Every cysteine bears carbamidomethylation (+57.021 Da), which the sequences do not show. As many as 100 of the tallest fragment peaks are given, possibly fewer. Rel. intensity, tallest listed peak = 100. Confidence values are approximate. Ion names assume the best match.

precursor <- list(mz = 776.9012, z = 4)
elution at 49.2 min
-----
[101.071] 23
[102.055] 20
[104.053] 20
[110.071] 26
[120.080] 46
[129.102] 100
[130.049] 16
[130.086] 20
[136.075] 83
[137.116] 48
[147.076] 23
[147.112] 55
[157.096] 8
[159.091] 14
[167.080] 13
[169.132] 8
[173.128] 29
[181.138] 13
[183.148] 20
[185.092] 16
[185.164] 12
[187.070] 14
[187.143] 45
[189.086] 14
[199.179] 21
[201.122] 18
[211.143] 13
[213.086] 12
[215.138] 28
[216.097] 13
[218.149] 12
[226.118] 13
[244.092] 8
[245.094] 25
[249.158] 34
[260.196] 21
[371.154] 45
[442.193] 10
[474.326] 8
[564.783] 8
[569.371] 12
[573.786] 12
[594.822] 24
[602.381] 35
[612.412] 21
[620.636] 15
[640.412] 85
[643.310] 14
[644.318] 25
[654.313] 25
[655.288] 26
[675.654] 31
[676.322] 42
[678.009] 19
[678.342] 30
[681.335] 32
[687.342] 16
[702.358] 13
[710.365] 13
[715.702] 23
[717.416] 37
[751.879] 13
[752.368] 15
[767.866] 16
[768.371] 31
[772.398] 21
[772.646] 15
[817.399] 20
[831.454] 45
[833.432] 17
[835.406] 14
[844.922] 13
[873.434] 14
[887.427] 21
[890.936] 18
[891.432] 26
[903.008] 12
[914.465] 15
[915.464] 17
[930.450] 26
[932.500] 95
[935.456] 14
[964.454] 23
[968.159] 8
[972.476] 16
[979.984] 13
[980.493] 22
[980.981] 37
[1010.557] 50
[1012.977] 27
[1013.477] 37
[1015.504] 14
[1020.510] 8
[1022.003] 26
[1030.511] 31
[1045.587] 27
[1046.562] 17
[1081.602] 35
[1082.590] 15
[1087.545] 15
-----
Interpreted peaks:
  147.112 y1
  260.196 y2
  187.143 y3++
  474.326 y4
  602.381 y6
  717.416 y7
  831.454 y8
  932.500 y9
  1045.587 y10
  189.086 b2
  772.398 b8
  887.427 b9
  573.786 b11++
  930.450 b18++
  620.636 b18+++
  979.984 b19++
  1030.511 b20++
  687.342 b20+++
  129.102 y1-H2O
  130.086 y1-NH3
  915.464 y9-NH3
  914.465 y18-H2O++
  564.783 b11-H2O++
  1022.003 b20-NH3++
  772.646 parent-NH3++++
  244.092 int(DGA)
  101.071 Imm-Q
  104.053 Imm-M
  980.493 b19++ isotope
Best hit: TSLGPKGMDKMIQDGKGDVTITNDGATILK
Assignment confidence: very high, 99%
Next best: -
Modified residues: none; Calculated monoisotopic mass: 3103.5893 Da; Mass error: -4.4 ppm; Intensity explained: 34%; Bonds covered: 15 of 29; Protein: T-complex protein 1 subunit delta (CCT4, P50991); Position in protein: 50-79; Taxon: Homo sapiens

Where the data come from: Origin (species): Homo sapiens. Digestion: trypsin. The data were collected using HCD fragmentation.